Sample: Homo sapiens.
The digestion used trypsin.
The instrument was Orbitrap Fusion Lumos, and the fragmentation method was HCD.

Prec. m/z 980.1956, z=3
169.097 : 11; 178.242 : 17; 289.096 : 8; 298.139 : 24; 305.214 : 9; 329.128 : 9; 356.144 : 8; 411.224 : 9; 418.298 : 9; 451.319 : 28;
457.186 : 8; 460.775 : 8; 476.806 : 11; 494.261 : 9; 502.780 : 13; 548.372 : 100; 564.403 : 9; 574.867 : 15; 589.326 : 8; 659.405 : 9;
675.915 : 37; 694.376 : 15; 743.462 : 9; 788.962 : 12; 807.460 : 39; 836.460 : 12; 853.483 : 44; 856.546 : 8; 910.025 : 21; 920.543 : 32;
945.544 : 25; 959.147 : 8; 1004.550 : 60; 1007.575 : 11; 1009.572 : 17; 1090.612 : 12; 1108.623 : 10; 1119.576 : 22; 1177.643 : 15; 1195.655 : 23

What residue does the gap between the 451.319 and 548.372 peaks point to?
gap=97.053; residue=proline (P); residue mass=97.053

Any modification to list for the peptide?
Yes, it is modified: a TMTpro tag on the N-terminus, oxidation on M1, carbamidomethylation on C18 and a TMTpro tag on K21.

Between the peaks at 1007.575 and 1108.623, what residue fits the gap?
The gap equals 101.048 and corresponds to threonine (T), which has a residue mass of 101.048.

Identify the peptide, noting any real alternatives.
{"(tmtpro)-M(ox)ELILSTSPAELTLDPAC(cam)QPK(tmtpro)": 0.99}

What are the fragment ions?
451.319 [y(1)] | 548.372 [y(2)] | 836.460 [y(4)] | 1004.550 [y(6)] | 502.780 [y(6)^2+] | 1119.576 [y(7)] | 694.376 [b(3)] | 807.460 [b(4)] | 920.543 [b(5)] | 1007.575 [b(6)] | 1108.623 [b(7)] | 1195.655 [b(8)] | 659.405 [y(3)-17] | 494.261 [y(6)-17^2+] | 743.462 [b(4)-64] | 856.546 [b(5)-64] | 1090.612 [b(7)-18] | 1177.643 [b(8)-18] | 169.097 [int PA] | 289.096 [int C(cam)Q] | 298.139 [int PAE] | 329.128 [int PAC(cam)] | 411.224 [int PAEL] | 457.186 [int PAC(cam)Q] | 305.214 [whole tag]

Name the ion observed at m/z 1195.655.
At m/z 1195.655 the ion is b(8), which denotes the first 8 residues (MELILSTS), charge 1+.

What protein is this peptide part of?
N-alpha-acetyltransferase 80 (NAA80, Q93015), residues 1 to 21.

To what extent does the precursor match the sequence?
From the calculated m/z, 980.1969, an error of -1.3 ppm follows.

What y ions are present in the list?
y1, y2, y4, y6 and y7.